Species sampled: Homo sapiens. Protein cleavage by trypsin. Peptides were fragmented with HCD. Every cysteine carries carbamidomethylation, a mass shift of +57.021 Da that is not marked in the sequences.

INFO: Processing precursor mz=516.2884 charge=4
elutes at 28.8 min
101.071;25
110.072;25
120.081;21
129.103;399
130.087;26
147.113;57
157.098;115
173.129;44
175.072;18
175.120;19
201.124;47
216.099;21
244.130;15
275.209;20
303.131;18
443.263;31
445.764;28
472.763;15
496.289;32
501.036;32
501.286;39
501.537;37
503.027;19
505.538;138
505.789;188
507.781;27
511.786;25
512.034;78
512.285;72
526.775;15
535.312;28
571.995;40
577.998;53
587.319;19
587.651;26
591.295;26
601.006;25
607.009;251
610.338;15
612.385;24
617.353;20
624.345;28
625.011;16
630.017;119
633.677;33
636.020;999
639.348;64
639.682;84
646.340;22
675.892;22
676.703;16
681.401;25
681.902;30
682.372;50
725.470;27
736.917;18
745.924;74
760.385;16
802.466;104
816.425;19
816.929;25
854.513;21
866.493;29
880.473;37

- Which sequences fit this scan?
  (carb)-LSSQIEKLEHEISHLKK (confidence 99%)

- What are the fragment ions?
  636.020: y_16^3+ | 129.103: a_1 | 607.009: y_15^3+ | 157.098: b_1 | 802.466: y_13^2+ | 639.682: b_16^3+ M+1 | 512.034: parent-NH3^4+ | 745.924: y_12^2+ | 512.285: parent-NH3^4+ M+1 | 639.348: b_16^3+ | 147.113: y_1 | 577.998: y_14^3+ | 201.124: internal IS | 173.129: internal IS-CO | 496.289: y_8^2+ | 681.902: y_11^2+ M+1 | 866.493: y_14^2+ | 535.312: y_13^3+ | 725.470: y_6 | 130.087: y_1-NH3 | 681.401: y_11^2+ | 110.072: imm. H | 511.786: parent-H2O^4+ | 101.071: imm. Q | 612.385: y_5 | 854.513: y_7 | 216.099: internal SQ | 275.209: y_2 | 617.353: y_10^2+ | 303.131: internal SSQ | 736.917: y_12-H2O^2+ | 175.072: internal SS | 244.130: b_2

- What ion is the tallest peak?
  That's y_16^3+ at m/z 636.020, in other words the last 16 residues (SSQIEKLEHEISHLKK), charge 3+.